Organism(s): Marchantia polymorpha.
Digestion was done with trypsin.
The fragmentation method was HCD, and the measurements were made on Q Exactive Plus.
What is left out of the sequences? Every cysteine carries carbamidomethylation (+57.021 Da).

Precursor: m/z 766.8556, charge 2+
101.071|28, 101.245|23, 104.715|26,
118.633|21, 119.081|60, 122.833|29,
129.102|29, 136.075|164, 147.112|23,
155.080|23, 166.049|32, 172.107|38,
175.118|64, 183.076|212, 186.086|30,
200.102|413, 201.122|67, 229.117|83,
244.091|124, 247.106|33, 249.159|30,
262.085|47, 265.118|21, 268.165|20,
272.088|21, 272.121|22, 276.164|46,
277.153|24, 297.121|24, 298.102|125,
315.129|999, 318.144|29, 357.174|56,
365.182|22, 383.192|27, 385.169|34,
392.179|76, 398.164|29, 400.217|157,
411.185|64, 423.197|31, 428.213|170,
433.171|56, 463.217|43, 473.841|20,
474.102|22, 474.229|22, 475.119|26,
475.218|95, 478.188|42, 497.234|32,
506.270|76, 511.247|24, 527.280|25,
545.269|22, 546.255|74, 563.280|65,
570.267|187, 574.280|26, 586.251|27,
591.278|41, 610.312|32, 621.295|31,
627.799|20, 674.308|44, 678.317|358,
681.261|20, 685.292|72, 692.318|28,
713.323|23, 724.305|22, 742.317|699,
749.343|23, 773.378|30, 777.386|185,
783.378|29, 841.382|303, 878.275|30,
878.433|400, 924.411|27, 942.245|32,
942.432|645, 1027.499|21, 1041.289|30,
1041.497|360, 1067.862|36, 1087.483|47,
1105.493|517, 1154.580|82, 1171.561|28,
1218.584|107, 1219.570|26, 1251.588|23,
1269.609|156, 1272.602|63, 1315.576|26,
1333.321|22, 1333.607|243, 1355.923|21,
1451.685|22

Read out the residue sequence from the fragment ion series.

The 2+ precursor ion, m/z 766.8556, has neutral mass 1531.697 Da.

y fragments, read from the C-terminus, starting with one water and one proton (19.018):
y1 175.118: +156.100 = R
y2 276.164: +101.046 = T
y3 423.197: +147.033 = M(+15.99)
y4 570.267: +147.070 = F
y5 685.292: +115.025 = D
y6 742.317: +57.025 = G
y7 841.382: +99.065 = V
y8 942.432: +101.050 = T
y9 1105.493: +163.061 = Y
y10 1218.584: +113.091 = L/I
y11 1333.607: +115.023 = D
Remainder from the last y ion to MH+: 199.10 = maybe A + Q; order not shown

b ions in order from the N-terminus, measured from a proton (1.007):
b2 200.102: +199.095 = maybe A + Q; order not shown
b3 315.129: +115.027 = D
b4 428.213: +113.084 = L/I
b5 591.278: +163.065 = Y
b6 692.318: +101.040 = T

The steps fix [gap 199.095]DLYTVGDFM[Oxidation]TR, where a mass stands for residues that they leave open. Each L may be isoleucine.

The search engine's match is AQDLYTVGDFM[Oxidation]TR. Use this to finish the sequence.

The gap of 199.095 is AQ, calculated 199.096.
Whole peptide: calculated 1531.698 Da, measured 1531.697.

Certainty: 99%
Peaks accounted for: 175.118: y1; 276.164: y2; 423.197: y3; 570.267: y4; 685.292: y5; 742.317: y6; 841.382: y7; 942.432: y8; 1105.493: y9; 1218.584: y10; 1333.607: y11; 200.102: b2; 315.129: b3; 428.213: b4; 591.278: b5; 692.318: b6; 506.270: y4-CH4SO; 621.295: y5-CH4SO; 678.317: y6-CH4SO; 724.305: y6-H2O; 777.386: y7-CH4SO; 878.433: y8-CH4SO; 924.411: y8-H2O; 1041.497: y9-CH4SO; 1087.483: y9-H2O; 1154.580: y10-CH4SO; 1269.609: y11-CH4SO; 183.076: b2-NH3; 297.121: b3-H2O; 298.102: b3-NH3; 411.185: b4-NH3; 674.308: b6-H2O; 773.378: b7-H2O; 172.107: a2; 400.217: a4; 563.280: a5; 201.122: internal TV; 229.117: internal DL; 244.091: internal QD; 247.106: internal YT-H2O; 249.159: internal LY-CO; 265.118: internal YT; 272.121: internal VGD; 277.153: internal LY; 357.174: internal QDL; 392.179: internal DLY; 101.071: immonium Q; 136.075: immonium Y